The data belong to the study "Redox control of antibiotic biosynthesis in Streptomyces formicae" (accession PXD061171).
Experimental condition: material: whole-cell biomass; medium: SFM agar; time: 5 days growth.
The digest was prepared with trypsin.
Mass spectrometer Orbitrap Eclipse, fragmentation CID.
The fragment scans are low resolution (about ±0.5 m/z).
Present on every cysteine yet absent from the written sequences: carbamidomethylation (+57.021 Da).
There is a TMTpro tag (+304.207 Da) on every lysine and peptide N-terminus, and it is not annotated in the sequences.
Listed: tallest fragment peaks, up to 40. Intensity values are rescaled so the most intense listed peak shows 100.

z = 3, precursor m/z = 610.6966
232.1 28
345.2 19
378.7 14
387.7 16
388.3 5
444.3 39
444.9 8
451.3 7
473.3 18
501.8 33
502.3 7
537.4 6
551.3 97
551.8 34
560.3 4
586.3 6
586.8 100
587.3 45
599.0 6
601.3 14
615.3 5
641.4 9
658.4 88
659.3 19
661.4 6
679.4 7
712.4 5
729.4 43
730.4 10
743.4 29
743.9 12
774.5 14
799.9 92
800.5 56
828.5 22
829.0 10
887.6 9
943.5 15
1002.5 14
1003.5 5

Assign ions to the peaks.
586.8 is b9 2+, 551.3 is b8 2+, 799.9 is b13 2+, 658.4 is y6, 729.4 is y7, 444.3 is b6 2+, 501.8 is b7 2+, 743.4 is b12 2+, 232.1 is y2, 828.5 is y8, 659.3 is y6 iso1, 345.2 is y3, 473.3 is y4, 387.7 is b5 2+, 943.5 is y9, 774.5 is b5, 601.3 is y5, 1002.5 is b7, 730.4 is y7 iso1, 641.4 is y6-NH3, 887.6 is b6, 679.4 is b11 2+, 661.4 is b4, 615.3 is b10 2+, 712.4 is y7-NH3, 1003.5 is b7 iso1, 560.3 is b3

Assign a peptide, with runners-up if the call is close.
AALTLIDVAGQQIGR (very strong)

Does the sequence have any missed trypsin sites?
It has none.

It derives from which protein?
alpha-amylase (KY5_6796, A0A291QK14), residues 579 to 593.

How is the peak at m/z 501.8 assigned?
The signal at m/z 501.8 is annotated b7 2+: the first 7 residues (AALTLID), charge 2+.

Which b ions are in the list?
b3, b4, b5, b6, b7, b8, b9, b10, b11, b12 and b13.